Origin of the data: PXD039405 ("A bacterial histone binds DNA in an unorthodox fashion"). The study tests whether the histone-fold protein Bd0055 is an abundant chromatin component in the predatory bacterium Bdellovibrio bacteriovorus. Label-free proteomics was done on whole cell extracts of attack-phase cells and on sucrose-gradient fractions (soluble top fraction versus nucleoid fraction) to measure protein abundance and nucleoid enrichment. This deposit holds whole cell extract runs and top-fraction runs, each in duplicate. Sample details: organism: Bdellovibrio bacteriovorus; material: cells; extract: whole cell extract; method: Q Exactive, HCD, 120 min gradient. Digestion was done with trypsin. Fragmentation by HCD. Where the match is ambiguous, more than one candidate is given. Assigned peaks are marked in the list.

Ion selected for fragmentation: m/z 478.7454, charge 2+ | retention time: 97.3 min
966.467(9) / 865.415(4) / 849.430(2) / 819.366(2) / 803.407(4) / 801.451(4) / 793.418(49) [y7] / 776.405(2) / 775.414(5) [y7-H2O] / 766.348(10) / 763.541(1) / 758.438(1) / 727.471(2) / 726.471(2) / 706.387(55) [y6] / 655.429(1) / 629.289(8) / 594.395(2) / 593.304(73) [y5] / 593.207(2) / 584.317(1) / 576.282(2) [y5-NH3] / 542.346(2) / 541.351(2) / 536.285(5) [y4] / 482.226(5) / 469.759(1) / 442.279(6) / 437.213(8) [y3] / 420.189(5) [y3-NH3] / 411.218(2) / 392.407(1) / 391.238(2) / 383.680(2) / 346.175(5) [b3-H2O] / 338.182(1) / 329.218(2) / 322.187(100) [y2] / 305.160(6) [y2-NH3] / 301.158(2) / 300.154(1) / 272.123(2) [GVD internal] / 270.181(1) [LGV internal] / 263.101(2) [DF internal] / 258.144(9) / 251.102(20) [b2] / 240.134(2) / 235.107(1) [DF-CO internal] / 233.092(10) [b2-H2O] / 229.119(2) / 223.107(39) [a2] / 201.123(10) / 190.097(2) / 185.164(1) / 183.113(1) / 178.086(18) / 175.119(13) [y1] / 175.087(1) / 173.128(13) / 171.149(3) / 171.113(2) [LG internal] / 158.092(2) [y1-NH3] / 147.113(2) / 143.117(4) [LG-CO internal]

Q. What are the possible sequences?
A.
- YSLGVDFR (99%)
Likely interfering peptide: ISGLVTVHFGYDK, 3+, precursor 479.26. Ions: y1 147.113, b2 201.123, b3 258.144, y4 482.226, y5 629.289, y6 766.348, y7 865.415, y8 966.467